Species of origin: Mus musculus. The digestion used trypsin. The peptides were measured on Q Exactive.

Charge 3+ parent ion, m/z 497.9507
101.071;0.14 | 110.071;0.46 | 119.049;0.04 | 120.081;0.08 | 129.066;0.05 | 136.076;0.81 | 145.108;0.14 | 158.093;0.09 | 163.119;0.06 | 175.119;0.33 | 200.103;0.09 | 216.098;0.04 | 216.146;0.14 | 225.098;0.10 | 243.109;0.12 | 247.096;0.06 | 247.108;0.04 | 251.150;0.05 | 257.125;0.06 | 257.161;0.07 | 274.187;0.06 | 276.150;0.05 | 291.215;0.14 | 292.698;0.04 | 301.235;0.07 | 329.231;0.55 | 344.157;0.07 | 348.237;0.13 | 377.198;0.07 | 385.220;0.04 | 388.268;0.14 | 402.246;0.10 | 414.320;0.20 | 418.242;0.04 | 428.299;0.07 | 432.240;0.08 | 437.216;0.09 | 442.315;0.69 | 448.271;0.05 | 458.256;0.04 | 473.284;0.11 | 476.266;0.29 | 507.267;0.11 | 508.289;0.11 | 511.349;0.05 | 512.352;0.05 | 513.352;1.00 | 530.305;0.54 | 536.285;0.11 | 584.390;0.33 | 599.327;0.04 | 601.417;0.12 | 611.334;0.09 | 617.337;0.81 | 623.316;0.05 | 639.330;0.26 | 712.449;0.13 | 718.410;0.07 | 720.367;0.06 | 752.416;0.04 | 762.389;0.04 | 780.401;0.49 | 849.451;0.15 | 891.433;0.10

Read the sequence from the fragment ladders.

The precursor ion (m/z 497.9507, charge 3+) has a neutral mass of 1490.830 Da.

Reading from the C-terminal end, the y series starts at water plus a proton (19.018):
y1 175.119: +156.101 = R
y2 274.187: +99.068 = V
y3 402.246: +128.059 = Q
y4 473.284: +71.038 = A
y5 530.305: +57.021 = G
y6 617.337: +87.032 = S
y7 780.401: +163.064 = Y
MH+ minus the last y ion: 711.44 = residues not identified by this step

With a proton (1.007) as the starting point, the b ladder from the N-terminus reads:
b1 216.146: +215.139 = A with the terminal +144.10
b2 329.231: +113.085 = L/I
b3 442.315: +113.084 = L/I
b4 513.352: +71.037 = A
b5 584.390: +71.038 = A
b6 712.449: +128.059 = Q

Peptide match (itraq4)-ALIAAQYSGAQVR; calc. mass 1490.833 Da. Telling L from I takes more than these masses.

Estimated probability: 0.99
Peaks accounted for: 513.35: b_4, 136.08: Imm-Y, 617.34: y_6, 442.32: b_3, 329.23: b_2, 530.31: y_5, 780.40: y_7, 175.12: y_1, 584.39: b_5, 414.32: a_3, 145.11: cleaved tag, 216.15: b_1, 101.07: Imm-Q, 712.45: b_6, 473.28: y_4, 891.43: y_8-NH3, 402.25: y_3, 158.09: y_1-NH3, 200.10: int. AQ, 301.24: a_2, 344.16: int. SGAQ, 257.16: y_2-NH3, 257.13: int. GAQ, 274.19: y_2, 129.07: int. GA, 762.39: y_7-H2O, 216.10: int. SGA, 385.22: y_3-NH3, 599.33: y_6-H2O